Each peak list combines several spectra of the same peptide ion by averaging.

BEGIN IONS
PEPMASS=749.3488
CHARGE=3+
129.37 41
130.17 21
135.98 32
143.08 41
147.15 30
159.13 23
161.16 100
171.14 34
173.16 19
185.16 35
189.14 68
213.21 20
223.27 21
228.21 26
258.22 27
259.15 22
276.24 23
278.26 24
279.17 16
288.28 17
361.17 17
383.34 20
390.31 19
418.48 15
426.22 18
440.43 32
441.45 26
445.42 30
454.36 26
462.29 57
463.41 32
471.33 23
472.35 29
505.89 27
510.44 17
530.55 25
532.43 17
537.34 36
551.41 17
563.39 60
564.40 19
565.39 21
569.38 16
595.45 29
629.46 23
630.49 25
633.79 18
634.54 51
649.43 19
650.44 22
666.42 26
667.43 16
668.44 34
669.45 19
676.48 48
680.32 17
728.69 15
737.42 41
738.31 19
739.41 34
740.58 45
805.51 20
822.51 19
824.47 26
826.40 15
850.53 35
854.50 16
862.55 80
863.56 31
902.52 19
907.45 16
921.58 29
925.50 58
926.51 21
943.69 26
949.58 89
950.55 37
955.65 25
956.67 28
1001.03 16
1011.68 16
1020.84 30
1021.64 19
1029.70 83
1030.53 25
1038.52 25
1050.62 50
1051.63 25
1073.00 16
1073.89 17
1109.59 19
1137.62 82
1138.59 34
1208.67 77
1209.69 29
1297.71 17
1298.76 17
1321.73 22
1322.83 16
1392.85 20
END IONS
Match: TSGN(+0.98)GNNHAAIASTSGELTWEK
Conf.: highly likely, 90%
Formula: C93H144N28O37; Monoisotopic mass: 2245.0247 Da; Backbone bonds with an ion: 18 of 21; Order not shown by the fragments: G5-N6, N7-A9
Peak assignments: 147.15 (y1), 159.13 (W immonium), 161.16 (a2), 171.14 (b2-H2O), 189.14 (b2), 228.21 (b3-H2O), 258.22 (y2-H2O), 276.24 (y2), 361.17 (b4), 390.31 (a5), 462.29 (y3), 532.43 (b6), 563.39 (y4), 564.40 (y4 iso1), 569.38 (y10++), 649.43 (b14++), 676.48 (y5), 805.51 (y6), 826.40 (a9), 854.50 (b9), 862.55 (y7), 863.56 (y7 iso1), 907.45 (b10-H2O), 925.50 (b10), 926.51 (b10 iso1), 943.69 (y18++), 949.58 (y8), 950.55 (y8 iso1), 1001.03 (y19++), 1029.70 (y20++), 1038.52 (b11), 1050.62 (y9), 1051.63 (y9 iso1), 1073.00 (y21++), 1109.59 (b12), 1137.62 (y10), 1138.59 (y10 iso1), 1208.67 (y11), 1209.69 (y11 iso1), 1297.71 (b14), 1298.76 (b14 iso1), 1321.73 (y12), 1322.83 (y12 iso1), 1392.85 (y13)

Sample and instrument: Source species: Zea mays. The fragments were produced by HCD. Expect fragment mass errors of up to 0.5 m/z.